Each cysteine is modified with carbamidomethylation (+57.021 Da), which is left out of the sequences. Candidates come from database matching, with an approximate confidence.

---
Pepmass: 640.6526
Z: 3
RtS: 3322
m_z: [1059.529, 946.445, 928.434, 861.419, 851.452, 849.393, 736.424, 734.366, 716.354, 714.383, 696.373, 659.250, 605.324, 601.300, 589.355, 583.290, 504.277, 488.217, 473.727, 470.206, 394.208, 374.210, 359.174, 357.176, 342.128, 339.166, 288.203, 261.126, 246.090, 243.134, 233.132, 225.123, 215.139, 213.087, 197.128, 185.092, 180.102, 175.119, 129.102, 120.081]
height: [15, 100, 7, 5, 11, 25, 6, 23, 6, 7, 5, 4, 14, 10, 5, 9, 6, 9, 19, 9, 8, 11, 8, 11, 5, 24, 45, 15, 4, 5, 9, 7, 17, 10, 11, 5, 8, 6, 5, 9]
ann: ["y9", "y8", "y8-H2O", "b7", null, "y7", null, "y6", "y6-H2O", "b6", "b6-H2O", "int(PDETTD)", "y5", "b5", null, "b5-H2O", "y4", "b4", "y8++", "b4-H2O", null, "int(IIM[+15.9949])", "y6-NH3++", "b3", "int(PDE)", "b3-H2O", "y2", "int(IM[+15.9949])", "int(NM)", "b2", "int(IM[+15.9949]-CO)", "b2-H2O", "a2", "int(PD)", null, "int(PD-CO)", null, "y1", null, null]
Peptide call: ELNMIIM[+15.9949]LPDETTDLR (secure, 99%)
Modifications: oxidation on M7
Theoretical neutral mass: 1918.9380 Da
Mass error: -1.1 ppm
Cleavages seen: 13 of 15
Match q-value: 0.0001
Order taken from the database: E1-L2, T13-D14

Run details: organism=Homo sapiens. Recorded for this sample: material: right atrium biopsy; clinical group: mitral valve regurgitation; fraction: 3. Protein digestion was performed with trypsin. The measurements used Q Exactive as the mass spectrometer and HCD for fragmentation.